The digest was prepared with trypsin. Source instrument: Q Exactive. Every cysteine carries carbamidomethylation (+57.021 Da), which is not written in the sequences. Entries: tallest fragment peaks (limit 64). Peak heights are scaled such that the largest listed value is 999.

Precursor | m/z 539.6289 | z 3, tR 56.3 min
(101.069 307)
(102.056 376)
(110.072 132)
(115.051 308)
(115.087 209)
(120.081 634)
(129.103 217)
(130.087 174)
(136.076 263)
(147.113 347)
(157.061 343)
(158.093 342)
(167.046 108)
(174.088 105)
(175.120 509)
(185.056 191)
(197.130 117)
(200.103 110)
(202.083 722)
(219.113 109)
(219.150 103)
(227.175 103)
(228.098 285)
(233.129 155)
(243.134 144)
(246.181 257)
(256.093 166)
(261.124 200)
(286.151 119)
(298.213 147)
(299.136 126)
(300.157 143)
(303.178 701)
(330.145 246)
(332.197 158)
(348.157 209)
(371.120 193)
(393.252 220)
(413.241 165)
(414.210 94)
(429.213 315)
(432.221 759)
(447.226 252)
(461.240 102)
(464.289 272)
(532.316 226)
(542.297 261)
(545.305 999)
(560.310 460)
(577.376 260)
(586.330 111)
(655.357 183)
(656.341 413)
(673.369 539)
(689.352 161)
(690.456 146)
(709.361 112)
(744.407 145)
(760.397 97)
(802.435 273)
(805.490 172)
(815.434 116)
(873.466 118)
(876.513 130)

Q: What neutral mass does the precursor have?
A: In daltons, 1615.865, from (m/z − 1.00728) × 3.

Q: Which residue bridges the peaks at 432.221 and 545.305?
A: A residue mass of 113.084, that of leucine or isoleucine (L/I), matches the observed gap of 113.084.

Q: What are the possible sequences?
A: IPYSVIEAAQLEGAR (99%)

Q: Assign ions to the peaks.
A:
m/z 102.056: E immonium
m/z 136.076: Y immonium
m/z 158.093: y1-17
m/z 175.120: y1
m/z 286.151: y3-17
m/z 300.157: internal-LEG
m/z 303.178: y3
m/z 330.145: internal-PYS-18
m/z 348.157: internal-PYS
m/z 413.241: internal-VIEA
m/z 414.210: y4-18
m/z 432.221: y4
m/z 447.226: internal-PYSV
m/z 461.240: b4
m/z 532.316: a5
m/z 542.297: b5-18
m/z 545.305: y5
m/z 560.310: b5
m/z 655.357: y6-18
m/z 656.341: y6-17
m/z 673.369: y6
m/z 689.352: internal-PYSVIE
m/z 744.407: y7
m/z 802.435: b7
m/z 815.434: y8
m/z 873.466: b8
Likely co-fragmented peptide: SNADILAFVK (2+), giving y1 147.113, b2 202.083, y2 246.181, y3 393.252, y4 464.289, y5 577.376, y6 690.456